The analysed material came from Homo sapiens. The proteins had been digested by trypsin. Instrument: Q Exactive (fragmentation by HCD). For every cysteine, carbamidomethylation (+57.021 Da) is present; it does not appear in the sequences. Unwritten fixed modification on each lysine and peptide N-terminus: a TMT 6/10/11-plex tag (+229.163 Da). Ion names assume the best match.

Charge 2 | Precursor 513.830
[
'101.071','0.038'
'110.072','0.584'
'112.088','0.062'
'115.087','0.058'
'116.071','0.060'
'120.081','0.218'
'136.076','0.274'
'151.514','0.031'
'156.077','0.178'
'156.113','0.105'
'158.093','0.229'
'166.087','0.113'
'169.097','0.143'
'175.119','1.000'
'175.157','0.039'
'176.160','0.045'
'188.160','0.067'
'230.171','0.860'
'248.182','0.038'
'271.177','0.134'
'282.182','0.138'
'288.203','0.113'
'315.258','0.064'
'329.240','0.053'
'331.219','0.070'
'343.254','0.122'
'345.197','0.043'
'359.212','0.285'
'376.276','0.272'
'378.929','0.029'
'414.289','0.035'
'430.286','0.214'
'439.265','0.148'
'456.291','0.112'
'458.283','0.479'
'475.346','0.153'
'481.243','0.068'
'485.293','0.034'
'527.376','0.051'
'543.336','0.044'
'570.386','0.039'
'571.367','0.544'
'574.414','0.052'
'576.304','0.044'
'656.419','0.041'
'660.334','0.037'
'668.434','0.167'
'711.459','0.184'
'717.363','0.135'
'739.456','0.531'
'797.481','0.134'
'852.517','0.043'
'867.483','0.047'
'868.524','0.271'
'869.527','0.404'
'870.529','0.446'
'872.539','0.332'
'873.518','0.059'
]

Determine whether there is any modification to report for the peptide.
No, nothing to report.

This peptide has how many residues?
It has 7 residues.

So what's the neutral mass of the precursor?
With 1.00728 as the proton mass, (m/z − 1.00728) × 2 = 1025.645 Da.

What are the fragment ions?
112.088 Imm-R-NH3; 158.093 y1-NH3; 175.119 y1; 230.171 whole tag; 271.177 y2-NH3; 282.182 int(LPA); 288.203 y2; 331.219 a1; 359.212 b1; 430.286 a2; 439.265 y4-NH3; 456.291 y4; 458.283 b2; 571.367 b3; 668.434 y6; 711.459 a5; 739.456 b5

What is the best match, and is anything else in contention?
EVLPAIR
How sure: 90%